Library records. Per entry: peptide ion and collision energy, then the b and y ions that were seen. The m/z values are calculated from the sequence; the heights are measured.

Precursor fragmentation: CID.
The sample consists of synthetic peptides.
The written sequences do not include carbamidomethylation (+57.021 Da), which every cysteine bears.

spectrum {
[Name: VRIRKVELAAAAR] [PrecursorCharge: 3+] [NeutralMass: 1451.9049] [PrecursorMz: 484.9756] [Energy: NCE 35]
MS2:
159.100,0.01 = y3++
175.119,0.21 = y1+
185.134,0.03 = b3++
230.137,0.05 = y5++
246.156,0.03 = y2+
256.177,0.09 = b2+
263.185,0.08 = b4++
286.679,0.01 = y6++
317.193,0.13 = y3+
327.232,0.18 = b5++
351.201,0.02 = y7++
369.261,0.05 = b3+
388.230,0.38 = y4+
400.735,0.11 = y8++
441.288,0.82 = b7++
459.267,0.66 = y5+
497.830,0.08 = b8++
525.362,0.10 = b4+
533.348,0.08 = b9++
542.833,0.06 = y10++
568.867,0.33 = b10++
572.352,0.65 = y6+
599.375,0.64 = y11++
604.385,0.67 = b11++
639.904,1.00 = b12++
653.457,0.03 = b5+
677.425,0.03 = y12++
701.394,0.26 = y7+
752.525,0.01 = b6+
800.462,0.10 = y8+
881.568,0.01 = b7+
928.557,0.06 = y9+
1207.763,0.01 = b11+
}

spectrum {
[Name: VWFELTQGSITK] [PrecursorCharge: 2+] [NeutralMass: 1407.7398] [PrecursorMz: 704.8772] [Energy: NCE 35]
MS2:
248.160,0.07 = y2+
286.155,0.29 = b2+
317.182,0.01 = y6++
361.245,0.07 = y3+
424.248,0.01 = y8++
433.223,0.07 = b3+
448.277,0.19 = y4+
505.298,0.38 = y5+
562.266,0.17 = b4+
562.303,0.17 = y10++
633.357,0.19 = y6+
655.343,0.09 = y11++
675.350,0.26 = b5+
734.404,0.51 = y7+
776.398,0.10 = b6+
847.488,0.25 = y8+
904.456,0.18 = b7+
961.478,0.14 = b8+
976.531,0.29 = y9+
1048.510,0.08 = b9+
1123.599,1.00 = y10+
1161.594,0.06 = b10+
1262.642,0.09 = b11+
1309.679,0.01 = y11+
}

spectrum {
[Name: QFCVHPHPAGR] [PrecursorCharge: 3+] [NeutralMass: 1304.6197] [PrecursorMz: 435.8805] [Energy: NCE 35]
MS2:
175.119,0.07 = y1+
200.619,0.19 = y4++
232.140,0.02 = y2+
269.148,0.01 = y5++
276.134,0.07 = b2+
303.178,0.05 = y3+
317.675,1.00 = y6++
336.650,0.02 = b5++
385.176,0.03 = b6++
386.204,0.77 = y7++
400.230,0.38 = y4+
435.738,0.02 = y8++
436.165,0.02 = b3+
453.706,0.08 = b7++
502.232,0.08 = b8++
515.754,0.51 = y9++
535.233,0.02 = b4+
537.289,0.07 = y5+
566.261,0.06 = b10++
634.342,0.13 = y6+
672.292,0.04 = b5+
771.401,0.02 = y7+
906.404,0.01 = b7+
1030.500,0.01 = y9+
}